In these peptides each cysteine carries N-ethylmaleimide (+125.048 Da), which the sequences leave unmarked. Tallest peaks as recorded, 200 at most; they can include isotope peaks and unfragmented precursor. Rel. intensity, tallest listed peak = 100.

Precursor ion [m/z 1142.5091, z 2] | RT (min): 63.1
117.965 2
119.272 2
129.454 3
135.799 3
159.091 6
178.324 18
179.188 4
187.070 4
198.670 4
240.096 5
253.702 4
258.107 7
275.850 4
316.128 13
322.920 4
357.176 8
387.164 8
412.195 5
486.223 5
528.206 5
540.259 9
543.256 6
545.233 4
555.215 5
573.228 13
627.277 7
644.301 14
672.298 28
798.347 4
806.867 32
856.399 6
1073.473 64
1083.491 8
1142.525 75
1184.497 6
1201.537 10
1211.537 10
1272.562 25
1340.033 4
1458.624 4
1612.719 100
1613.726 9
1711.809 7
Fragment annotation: 1073.473 y9, 1201.537 y10, 1272.562 y11, 1458.624 y12, 1612.719 y14, 806.867 y14++, 1711.809 y15, 856.399 y15++, 316.128 b2, 387.164 b3, 573.228 b5, 672.298 b6, 1083.491 b10, 1211.537 b11, 1184.497 y10-NH3, 798.347 y14-NH3++, 555.215 b5-H2O, 545.233 a5, 644.301 a6, 187.070 int(GE), 240.096 int(EQ-H2O), 258.107 int(EQ), 357.176 int(AGEV), 412.195 int(PGWA), 540.259 int(PGWAQ), 159.091 imm W, 1613.726 y14 M+1
Proposed peptide: WEAGEVPGWAQPAEEDEQQK - 0.90
Modified residues: none
Formula: C100H142N26O36
Error: -1.9 ppm
Explained intensity: 73%
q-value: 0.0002
Protein match: BY PROTMAP: gi|647398855|emb|CDR43090.1| RHTO0S07e08196g1_1 [Rhodosporidium toruloides] (FGENESH: predicted gene_7.271, A0A0K3CHQ9)
Position in protein: 239-258
Organism: Rhodotorula toruloides
Precursor neutral mass: 2283.004 Da

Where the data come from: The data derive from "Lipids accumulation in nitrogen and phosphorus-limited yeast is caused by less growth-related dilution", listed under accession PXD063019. Species listed for the study: Yarrowia lipolytica and Rhodotorula toruloides. Conditions of this sample: strain: IFO0880; material: cells; method: label-free data-dependent acquisition, Orbitrap Fusion Lumos. Enzyme used for proteolysis: trypsin. Fragmentation was done with HCD.